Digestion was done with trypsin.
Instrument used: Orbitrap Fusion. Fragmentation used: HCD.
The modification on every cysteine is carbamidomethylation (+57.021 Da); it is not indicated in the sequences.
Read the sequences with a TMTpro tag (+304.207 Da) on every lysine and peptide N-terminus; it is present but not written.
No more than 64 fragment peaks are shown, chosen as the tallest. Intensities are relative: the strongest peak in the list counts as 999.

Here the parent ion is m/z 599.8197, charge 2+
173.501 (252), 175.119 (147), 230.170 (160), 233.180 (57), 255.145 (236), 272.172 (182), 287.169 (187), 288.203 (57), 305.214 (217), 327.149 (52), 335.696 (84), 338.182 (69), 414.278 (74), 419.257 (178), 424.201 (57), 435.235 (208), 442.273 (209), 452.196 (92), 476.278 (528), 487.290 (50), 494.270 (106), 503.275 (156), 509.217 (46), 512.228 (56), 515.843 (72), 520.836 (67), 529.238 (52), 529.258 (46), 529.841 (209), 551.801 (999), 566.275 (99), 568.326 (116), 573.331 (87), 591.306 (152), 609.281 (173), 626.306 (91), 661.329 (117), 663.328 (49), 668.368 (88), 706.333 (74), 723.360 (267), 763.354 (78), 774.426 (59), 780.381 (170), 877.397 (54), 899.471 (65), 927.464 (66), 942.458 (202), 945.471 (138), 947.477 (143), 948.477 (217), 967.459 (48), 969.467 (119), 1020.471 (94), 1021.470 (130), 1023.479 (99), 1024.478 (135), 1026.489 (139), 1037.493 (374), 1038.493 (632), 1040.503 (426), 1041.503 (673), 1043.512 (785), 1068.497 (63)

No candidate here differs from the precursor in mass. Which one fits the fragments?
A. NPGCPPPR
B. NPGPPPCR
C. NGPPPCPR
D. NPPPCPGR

Candidate C.

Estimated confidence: 99%
Matched peaks: 175.12 (y1); 255.15 (y2-NH3); 272.17 (y2); 305.21 (tag ion); 419.26 (b1); 452.20 (internal-PPPC); 476.28 (b2); 512.23 (y4-NH3); 529.26 (y4); 573.33 (b3); 591.31 (precursor-NH3(2+)); 609.28 (y5-NH3); 626.31 (y5); 706.33 (y6-NH3); 723.36 (y6); 763.35 (y7-NH3); 780.38 (y7); 899.47 (a6); 927.46 (b6)